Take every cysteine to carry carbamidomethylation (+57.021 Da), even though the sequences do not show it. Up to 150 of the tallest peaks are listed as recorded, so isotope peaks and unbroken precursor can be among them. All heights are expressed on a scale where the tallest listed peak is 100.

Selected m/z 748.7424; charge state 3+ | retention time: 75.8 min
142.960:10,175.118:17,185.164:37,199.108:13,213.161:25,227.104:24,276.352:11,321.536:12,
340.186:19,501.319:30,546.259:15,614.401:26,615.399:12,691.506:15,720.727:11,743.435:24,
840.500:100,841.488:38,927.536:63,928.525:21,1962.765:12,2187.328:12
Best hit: LVLTYDALADEISPEIVINR (0.90)
Mods: none | Theoretical neutral mass: 2243.2049 Da | Matched intensity: 71% | Bond coverage: 7 of 19 | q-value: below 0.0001 | Protein's organism: Mycobacterium tuberculosis
Ions assigned: 840.500 y7 | 927.536 y8 | 185.164 a2 | 501.319 y4 | 614.401 y5 | 213.161 b2 | 227.104 int. PE | 743.435 y6 | 340.186 int. PEI | 175.118 y1 | 199.108 int. PE-CO | 615.399 y5 isotope

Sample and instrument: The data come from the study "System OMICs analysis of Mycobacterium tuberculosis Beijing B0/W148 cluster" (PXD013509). The analysed material came from Mycobacterium tuberculosis. Experimental condition: material: cells; medium: Middlebrook 7H9 with OADC; extract: whole-cell lysate, in-gel trypsin digest. Digestion was done with trypsin. Spectra were acquired on Q Exactive.